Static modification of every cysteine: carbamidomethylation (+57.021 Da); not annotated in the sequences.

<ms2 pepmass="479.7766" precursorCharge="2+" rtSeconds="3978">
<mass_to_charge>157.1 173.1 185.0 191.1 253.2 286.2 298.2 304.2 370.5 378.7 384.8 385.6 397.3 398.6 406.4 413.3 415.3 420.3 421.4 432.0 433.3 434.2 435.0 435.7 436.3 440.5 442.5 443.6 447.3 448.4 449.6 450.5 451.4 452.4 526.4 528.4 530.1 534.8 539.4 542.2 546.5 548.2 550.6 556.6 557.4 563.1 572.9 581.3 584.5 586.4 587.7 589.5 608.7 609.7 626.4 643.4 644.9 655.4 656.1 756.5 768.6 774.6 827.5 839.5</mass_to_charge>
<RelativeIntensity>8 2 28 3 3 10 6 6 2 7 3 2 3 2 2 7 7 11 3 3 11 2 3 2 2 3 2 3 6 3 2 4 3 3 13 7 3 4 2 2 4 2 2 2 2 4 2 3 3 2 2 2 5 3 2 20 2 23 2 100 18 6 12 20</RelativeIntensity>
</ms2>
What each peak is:
ion	m/z
y7-H2O	756.5
b2	185.0
b6	655.4
b8	839.5
y6-H2O	643.4
b7	768.6
b5	526.4
y8-H2O	827.5
y4	433.3
y3-H2O	286.2
a2	157.1
y5-H2O	528.4
y4-H2O	415.3
b4	413.3
b3	298.2
y3	304.2
y5	546.5
y2	191.1
y4 13C	434.2
y2-H2O	173.1
Best match: LALDIEIAT
Posterior probability: 50%
Could also be: LALDLEIAT, probability 50%

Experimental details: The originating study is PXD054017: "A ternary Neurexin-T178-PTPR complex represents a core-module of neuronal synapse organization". Species in the dataset: Mus musculus and Rattus norvegicus. Experimental condition: material: brain membrane fraction; genotype: HA-CBLN1 knock-in; treatment: affinity purification with anti-HA-CBLN1; method: Orbitrap Elite, CID top10. The peptides result from digestion with trypsin. Fragment masses are of low resolution, good to about 0.5 m/z.